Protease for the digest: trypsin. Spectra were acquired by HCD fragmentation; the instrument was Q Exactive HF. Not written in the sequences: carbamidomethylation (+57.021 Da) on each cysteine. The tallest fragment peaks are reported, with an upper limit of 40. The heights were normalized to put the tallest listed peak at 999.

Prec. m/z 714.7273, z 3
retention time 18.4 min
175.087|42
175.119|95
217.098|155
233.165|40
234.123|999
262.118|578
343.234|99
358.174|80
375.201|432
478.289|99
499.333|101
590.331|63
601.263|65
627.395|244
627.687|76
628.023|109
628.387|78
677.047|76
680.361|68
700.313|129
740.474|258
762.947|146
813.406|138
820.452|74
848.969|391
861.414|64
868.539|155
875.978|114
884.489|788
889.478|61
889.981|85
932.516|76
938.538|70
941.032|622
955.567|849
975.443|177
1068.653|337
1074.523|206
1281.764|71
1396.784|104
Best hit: NFLAGDKDNVISQIQRPVK [firm]
Chemical formula: C94H156N28O29
Calculated mass: 2141.1593 Da
Stretches of unproven order: N1-F2, P17-K19
Fragment ions:
234.123,a2
955.567,y8
884.489,y16 2+
941.032,y17 2+
262.118,b2
375.201,b3
848.969,y15 2+
1068.653,y9
740.474,y6
627.395,y5
1074.523,b10
975.443,b9
868.539,y7
762.947,y13 2+
813.406,b15-H2O 2+
875.978,y16-NH3 2+
628.023,y17 3+ 13C
1396.784,y12
499.333,y4
343.234,y3
478.289,y8 2+
358.174,b3-NH3
932.516,y17-NH3 2+
627.687,y17 3+
820.452,y14 2+
1281.764,y11
938.538,y8-NH3
601.263,b6-NH3
861.414,b8